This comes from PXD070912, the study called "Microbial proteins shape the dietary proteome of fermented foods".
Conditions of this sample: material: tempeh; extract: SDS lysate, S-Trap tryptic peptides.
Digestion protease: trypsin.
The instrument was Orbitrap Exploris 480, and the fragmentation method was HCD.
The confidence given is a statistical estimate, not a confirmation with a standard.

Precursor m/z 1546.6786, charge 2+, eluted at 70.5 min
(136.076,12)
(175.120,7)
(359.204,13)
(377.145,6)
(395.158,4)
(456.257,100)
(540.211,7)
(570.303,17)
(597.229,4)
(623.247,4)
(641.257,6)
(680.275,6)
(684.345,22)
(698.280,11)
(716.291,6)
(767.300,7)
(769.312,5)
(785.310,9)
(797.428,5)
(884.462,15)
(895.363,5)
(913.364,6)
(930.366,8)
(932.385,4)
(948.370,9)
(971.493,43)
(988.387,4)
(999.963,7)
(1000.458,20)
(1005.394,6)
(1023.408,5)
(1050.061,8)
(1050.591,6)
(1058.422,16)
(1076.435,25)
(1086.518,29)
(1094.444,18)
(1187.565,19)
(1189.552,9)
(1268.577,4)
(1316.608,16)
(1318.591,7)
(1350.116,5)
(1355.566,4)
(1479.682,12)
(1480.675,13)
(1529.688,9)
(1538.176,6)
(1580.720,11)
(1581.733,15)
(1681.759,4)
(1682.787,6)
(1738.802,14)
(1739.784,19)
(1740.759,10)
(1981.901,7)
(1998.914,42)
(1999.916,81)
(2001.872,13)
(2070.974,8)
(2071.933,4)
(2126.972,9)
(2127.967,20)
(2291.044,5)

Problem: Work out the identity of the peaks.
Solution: 175.120 -> y1 +R, 359.204 -> y3 +PS, 456.257 -> y4 +P, 570.303 -> y5 +N, 684.345 -> y6 +N, 797.428 -> y7 +I, 884.462 -> y8 +S, 971.493 -> y9 +S, 1086.518 -> y10 +N[Deamidated], 1187.565 -> y11 +T, 1316.608 -> y12 +E, 1479.682 -> y13 +Y, 1580.720 -> y14 +T, 1681.759 -> y15 +T, 1738.802 -> y16 +G, 1998.914 -> y18 +PY, 999.963 -> y18++, 2126.972 -> y20 +GA, 395.158 -> b4, 716.291 -> b7 +YGT, 1023.408 -> b10 +SYG, 1094.444 -> b11 +A, 1981.901 -> y18-NH3, 377.145 -> b4-H2O, 540.211 -> b5-H2O, 597.229 -> b6-H2O, 698.280 -> b7-H2O, 785.310 -> b8-H2O, 948.370 -> b9-H2O, 1005.394 -> b10-H2O, 1076.435 -> b11-H2O, 1538.176 -> precursor-NH3++, 136.076 -> imm(Y), 1480.675 -> y13 isotope, 1581.733 -> y14 isotope, 1999.916 -> y18 isotope, 2127.967 -> y20 isotope

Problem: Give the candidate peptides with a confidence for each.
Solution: GSYSYGTSYGAPYGTTYETN[Deamidated]SSINNPPSR
Estimated confidence: 99%